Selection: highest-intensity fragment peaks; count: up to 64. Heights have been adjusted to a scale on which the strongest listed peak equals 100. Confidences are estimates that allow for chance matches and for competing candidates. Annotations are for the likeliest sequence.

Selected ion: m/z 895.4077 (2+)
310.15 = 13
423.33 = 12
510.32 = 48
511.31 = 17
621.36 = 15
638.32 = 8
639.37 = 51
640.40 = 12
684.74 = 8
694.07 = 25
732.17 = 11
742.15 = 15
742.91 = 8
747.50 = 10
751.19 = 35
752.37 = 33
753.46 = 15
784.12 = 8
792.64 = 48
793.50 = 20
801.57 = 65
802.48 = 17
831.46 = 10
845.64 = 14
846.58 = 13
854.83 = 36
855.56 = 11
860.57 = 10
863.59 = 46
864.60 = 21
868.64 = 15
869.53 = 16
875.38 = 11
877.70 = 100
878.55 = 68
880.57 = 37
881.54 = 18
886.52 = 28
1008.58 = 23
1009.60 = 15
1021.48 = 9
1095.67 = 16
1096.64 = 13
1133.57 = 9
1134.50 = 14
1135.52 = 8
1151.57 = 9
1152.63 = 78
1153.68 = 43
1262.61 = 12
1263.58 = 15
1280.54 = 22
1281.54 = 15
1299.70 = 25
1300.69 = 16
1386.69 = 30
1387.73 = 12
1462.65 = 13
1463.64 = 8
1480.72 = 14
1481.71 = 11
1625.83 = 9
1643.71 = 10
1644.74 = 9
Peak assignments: y2 at 310.15, y3 at 423.33, y4 at 510.32, y4 iso1 at 511.31, y5-H2O or b6-NH3 at 621.36, b6 at 638.32, y5 at 639.37, y5 iso1 at 640.40, y12^2 at 694.07, y13^2 at 751.19, y14-H2O^2 at 792.64, y14^2 at 801.57, y7 at 880.57, y7 iso1 at 881.54, precursor-H2O^2 at 886.52, y8 at 1008.58, y8 iso1 at 1009.60, b10-NH3 at 1021.48, y9 at 1095.67, y9 iso1 at 1096.64, b11-H2O at 1133.57, b11-NH3 at 1134.50, b11-NH3 iso1 at 1135.52, b11 at 1151.57, y10 at 1152.63, y10 iso1 at 1153.68, b12-H2O at 1262.61, b12-NH3 at 1263.58, b12 at 1280.54, b12 iso1 at 1281.54, y11 at 1299.70, y11 iso1 at 1300.69, y12 at 1386.69, y12 iso1 at 1387.73, b14-H2O at 1462.65, b14 at 1480.72, b14 iso1 at 1481.71, b15 at 1643.71, b15 iso1 at 1644.74
Rank 1: GMTNSM(ox)GSQQLESLYK [99%]
Modified residues: oxidation on M6; Formula: C73H120N20O28S2; Calculated monoisotopic mass: 1788.8022 Da; Protein: Trk system potassium uptake protein TrkA (SAMN02745229_03031, A0A1M6AU11); Residues: 361-376; Organism: Butyrivibrio fibrisolvens; Order taken from the database: G1-M2, Q10-L11

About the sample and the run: Sample conditions: medium: YCFA medium. Protease: trypsin. Note that fragmentation was by CID. Expect fragment mass errors of up to 0.5 m/z.